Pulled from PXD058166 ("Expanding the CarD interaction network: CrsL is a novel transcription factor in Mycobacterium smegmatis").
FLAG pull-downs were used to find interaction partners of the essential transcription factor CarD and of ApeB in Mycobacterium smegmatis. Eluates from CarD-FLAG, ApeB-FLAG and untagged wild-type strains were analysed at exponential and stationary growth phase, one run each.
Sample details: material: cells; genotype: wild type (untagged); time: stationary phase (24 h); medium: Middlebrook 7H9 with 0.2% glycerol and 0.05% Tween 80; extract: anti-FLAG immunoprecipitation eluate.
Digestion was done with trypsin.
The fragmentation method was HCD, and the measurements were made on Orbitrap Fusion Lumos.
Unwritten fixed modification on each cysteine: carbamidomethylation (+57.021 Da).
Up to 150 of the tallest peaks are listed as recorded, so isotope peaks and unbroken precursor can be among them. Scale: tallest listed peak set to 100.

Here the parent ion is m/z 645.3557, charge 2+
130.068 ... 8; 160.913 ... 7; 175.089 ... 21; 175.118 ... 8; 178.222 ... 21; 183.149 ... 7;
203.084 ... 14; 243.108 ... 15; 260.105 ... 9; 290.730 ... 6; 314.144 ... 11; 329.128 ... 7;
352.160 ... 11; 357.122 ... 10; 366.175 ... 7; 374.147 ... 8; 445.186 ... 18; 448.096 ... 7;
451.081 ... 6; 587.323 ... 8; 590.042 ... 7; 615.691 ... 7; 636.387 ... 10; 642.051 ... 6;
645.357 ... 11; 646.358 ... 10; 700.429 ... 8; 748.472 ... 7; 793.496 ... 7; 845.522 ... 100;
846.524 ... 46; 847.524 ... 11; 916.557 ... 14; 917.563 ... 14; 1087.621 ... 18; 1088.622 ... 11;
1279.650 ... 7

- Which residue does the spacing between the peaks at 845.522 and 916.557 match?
  The peaks are 71.035 apart, matching alanine (A) with residue mass 71.037.

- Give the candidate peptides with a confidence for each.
  MAGNAPIYAILR, confident

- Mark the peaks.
  - y(1), 175.118
- y(6), 748.472
- y(7), 845.522
- y(8), 916.557
- y(10), 1087.621
- b(2), 203.084
- b(3), 260.105
- b(4), 374.147
- b(5), 445.186
- b(4)-17, 357.122
- a(2), 175.089
- p^2, 645.357
- internal AGN, 243.108
- internal AGNA, 314.144
- y(7) isotope, 846.524
- y(7) 2nd isotope, 847.524
- y(8) isotope, 917.563
- y(10) isotope, 1088.622